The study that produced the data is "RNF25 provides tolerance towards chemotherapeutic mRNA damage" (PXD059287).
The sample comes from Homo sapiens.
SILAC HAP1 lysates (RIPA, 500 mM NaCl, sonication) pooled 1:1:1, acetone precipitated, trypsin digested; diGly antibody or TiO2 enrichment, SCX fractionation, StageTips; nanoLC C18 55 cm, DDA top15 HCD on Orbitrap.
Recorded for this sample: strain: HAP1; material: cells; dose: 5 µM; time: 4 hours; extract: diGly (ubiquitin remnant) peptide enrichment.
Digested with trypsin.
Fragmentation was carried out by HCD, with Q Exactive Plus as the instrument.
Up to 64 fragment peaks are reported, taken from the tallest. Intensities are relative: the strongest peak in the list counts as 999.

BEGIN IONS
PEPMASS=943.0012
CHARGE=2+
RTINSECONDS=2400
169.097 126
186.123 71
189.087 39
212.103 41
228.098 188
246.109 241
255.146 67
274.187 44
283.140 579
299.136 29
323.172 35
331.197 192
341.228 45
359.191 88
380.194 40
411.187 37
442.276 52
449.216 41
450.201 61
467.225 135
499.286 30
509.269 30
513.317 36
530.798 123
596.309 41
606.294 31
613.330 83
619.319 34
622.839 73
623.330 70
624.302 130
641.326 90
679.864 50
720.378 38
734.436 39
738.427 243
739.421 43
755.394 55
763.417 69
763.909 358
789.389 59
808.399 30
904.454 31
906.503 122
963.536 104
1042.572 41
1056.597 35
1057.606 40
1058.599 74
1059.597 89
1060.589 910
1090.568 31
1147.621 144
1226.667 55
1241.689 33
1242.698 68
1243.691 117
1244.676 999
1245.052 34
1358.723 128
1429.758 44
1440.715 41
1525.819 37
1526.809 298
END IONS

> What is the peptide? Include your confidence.
TSGLPANPSPGPAPQATSVK[Label:13C(6)15N(2)], 0.99

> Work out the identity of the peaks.
y3 = 341.23, y4 = 442.28, y5 = 513.32, y7 = 738.43, y10 = 963.54, y11 = 1060.59, y11++ = 530.80, y12 = 1147.62, y13 = 1244.68, y13++ = 622.84, y14 = 1358.72, y14++ = 679.86, y15 = 1429.76, y16 = 1526.81, y16++ = 763.91, b2 = 189.09, b3 = 246.11, b4 = 359.19, b7 = 641.33, y11-H2O = 1042.57, y13-H2O = 1226.67, y16-NH3++ = 755.39, b3-H2O = 228.10, b6-H2O = 509.27, b7-NH3 = 624.30, b10-H2O = 904.45, a4 = 331.20, a7 = 613.33, PA internal = 169.10, NP internal = 212.10, PAN internal = 283.14, NPS internal = 299.14, PGPA internal = 323.17, PANP internal = 380.19, PANPS internal = 467.23

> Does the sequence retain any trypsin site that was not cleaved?
No, none.